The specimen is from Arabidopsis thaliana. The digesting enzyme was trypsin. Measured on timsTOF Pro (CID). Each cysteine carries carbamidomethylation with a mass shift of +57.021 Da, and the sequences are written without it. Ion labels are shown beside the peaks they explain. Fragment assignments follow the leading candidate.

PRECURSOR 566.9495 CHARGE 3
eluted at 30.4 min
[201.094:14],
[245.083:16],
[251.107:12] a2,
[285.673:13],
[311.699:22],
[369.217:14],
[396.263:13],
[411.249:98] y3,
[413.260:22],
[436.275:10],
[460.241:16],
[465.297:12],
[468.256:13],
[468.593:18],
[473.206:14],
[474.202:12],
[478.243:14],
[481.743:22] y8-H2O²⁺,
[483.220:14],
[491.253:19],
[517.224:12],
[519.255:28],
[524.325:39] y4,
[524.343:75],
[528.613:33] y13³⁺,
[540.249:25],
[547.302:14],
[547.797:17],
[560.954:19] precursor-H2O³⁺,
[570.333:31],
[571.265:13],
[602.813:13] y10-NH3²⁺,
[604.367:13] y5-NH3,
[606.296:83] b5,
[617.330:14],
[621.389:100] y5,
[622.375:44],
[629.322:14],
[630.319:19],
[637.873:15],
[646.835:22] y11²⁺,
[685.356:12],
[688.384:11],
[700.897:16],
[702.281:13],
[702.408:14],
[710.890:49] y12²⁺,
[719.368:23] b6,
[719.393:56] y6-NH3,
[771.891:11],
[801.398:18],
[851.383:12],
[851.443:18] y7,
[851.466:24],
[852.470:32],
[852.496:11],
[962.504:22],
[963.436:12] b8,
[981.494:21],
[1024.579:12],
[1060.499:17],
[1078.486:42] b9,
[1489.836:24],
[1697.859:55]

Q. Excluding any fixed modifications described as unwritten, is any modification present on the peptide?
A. None.

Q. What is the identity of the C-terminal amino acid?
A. Residue: arginine (R).

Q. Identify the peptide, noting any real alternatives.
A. DYKAQLEDDPIVHR (confidence 0.99)